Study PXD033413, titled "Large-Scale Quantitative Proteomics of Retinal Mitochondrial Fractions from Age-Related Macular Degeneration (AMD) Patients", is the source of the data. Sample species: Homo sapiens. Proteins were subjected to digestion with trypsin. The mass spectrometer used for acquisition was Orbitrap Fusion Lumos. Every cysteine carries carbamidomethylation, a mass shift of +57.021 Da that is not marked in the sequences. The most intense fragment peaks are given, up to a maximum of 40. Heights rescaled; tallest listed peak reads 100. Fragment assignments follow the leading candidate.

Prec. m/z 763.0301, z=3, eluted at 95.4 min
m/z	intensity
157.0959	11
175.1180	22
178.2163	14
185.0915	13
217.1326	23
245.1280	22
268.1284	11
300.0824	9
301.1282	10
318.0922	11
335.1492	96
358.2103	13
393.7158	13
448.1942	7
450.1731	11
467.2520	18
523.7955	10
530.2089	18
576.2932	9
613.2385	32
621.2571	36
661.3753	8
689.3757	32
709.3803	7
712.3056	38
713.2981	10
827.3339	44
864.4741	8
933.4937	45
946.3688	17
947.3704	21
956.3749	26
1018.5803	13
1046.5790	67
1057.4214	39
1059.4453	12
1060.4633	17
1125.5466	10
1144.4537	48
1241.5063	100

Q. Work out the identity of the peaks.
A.
- 157.0959: internal PS-CO
- 175.1180: y1
- 185.0915: internal PS
- 217.1326: internal PF-CO
- 245.1280: internal PF
- 301.1282: internal HY
- 335.1492: y2
- 358.2103: internal LPF
- 393.7158: b6++
- 448.1942: internal FHY
- 450.1731: y3
- 467.2520: b7++
- 523.7955: b8++
- 530.2089: internal PSTED
- 576.2932: b4
- 613.2385: y4
- 621.2571: y10++
- 661.3753: a5
- 689.3757: b5
- 712.3056: y5
- 827.3339: y6
- 933.4937: b7
- 956.3749: y7
- 1018.5803: a8
- 1046.5790: b8
- 1057.4214: y8
- 1144.4537: y9
- 1241.5063: y10

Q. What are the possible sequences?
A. KFHYLPFLPSTEDVYDCR
Match probability: 0.99
Lower-ranked matches: none found

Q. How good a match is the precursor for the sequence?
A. The expected m/z is 763.0333, making the error -4.1 ppm.

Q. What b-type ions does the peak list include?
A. b4, b5, b6, b7 and b8.